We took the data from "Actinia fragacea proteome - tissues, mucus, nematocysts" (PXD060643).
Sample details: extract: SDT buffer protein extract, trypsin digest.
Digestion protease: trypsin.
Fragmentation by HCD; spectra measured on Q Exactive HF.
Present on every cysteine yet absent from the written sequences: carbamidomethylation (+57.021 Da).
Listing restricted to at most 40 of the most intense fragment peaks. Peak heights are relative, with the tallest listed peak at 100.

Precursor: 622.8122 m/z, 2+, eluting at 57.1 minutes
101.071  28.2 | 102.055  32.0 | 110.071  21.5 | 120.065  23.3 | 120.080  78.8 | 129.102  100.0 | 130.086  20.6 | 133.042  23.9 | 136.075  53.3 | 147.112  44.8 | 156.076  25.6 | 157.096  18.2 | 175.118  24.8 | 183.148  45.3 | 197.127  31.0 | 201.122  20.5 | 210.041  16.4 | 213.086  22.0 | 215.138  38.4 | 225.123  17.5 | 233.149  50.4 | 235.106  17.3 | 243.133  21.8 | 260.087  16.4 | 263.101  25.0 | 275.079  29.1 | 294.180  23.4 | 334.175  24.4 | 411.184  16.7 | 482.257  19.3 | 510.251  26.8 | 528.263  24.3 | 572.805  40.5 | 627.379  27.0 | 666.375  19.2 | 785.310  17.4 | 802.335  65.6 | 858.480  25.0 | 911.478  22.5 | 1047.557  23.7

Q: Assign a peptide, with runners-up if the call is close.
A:
  ELEGVCNPIIT - 99%

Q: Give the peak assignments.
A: a1 = 102.055, y1 = 120.065, Imm-C(cam) = 133.042, a2 = 215.138, b2-H2O = 225.123, y2 = 233.149, b2 = 243.133, b4-H2O = 411.184, b5-H2O = 510.251, b5 = 528.263, b7-NH3 = 785.310, b7 = 802.335

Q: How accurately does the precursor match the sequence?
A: The calculated value is m/z 622.8132, and the resulting error is -1.6 ppm.

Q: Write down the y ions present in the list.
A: y1 and y2.

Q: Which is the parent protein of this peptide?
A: Heat shock cognate 71 kDa protein (LOC116288647, A0A6P8HFH9, Actinia tenebrosa), residues 598 to 608.